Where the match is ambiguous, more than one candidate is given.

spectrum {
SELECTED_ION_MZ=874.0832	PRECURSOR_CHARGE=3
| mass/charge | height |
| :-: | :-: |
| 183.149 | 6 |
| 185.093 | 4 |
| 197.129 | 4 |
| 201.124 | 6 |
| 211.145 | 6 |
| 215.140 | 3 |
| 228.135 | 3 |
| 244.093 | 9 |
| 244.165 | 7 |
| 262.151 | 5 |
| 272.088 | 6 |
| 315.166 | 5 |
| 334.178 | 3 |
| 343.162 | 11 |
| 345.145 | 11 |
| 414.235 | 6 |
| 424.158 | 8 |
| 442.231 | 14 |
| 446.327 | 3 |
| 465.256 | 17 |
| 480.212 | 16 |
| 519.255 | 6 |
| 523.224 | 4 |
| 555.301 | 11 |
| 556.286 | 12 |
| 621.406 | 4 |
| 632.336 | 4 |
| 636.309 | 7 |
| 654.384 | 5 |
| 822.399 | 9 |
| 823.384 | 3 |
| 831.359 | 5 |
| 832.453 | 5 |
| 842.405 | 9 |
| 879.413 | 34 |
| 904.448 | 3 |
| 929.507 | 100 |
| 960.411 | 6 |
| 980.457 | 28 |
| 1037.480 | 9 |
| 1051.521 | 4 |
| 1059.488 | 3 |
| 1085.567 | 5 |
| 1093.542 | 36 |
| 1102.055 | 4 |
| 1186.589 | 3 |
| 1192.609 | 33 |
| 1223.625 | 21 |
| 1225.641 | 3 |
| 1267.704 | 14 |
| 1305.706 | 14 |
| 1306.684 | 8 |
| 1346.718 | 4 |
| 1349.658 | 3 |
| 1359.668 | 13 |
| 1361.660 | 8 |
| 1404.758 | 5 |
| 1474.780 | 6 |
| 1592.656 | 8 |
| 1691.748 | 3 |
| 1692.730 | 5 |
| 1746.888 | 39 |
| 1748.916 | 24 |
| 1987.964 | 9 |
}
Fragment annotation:
m/z 929.51: y8
m/z 465.26: y8^2+
m/z 1359.67: y12
m/z 1987.96: y18
m/z 1592.66: b15
m/z 519.26: y4
m/z 272.09: b3-H2O
m/z 832.45: y7
m/z 632.34: y5
m/z 1691.75: b16
Top hit: DSSETLSAFSHVSDEVPSLLQTDR
Match probability: 90%
Mods: none | Calculated mass: 2619.2300 Da | Share of listed intensity explained: 24% | Precursor neutral mass: 2619.228 Da | Residues whose order the peaks leave open: D1-L6, S7-V12, S13-E15, S18-L19, Q21-R24

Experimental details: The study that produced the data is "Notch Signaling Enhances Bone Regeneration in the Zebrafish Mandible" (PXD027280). The sample under study is from Danio rerio. The sample: material: regenerating mandible tissue. enzyme=trypsin. The measurements were made on Q Exactive HF. The software merged each recognised isotope cluster into one peak at charge 1.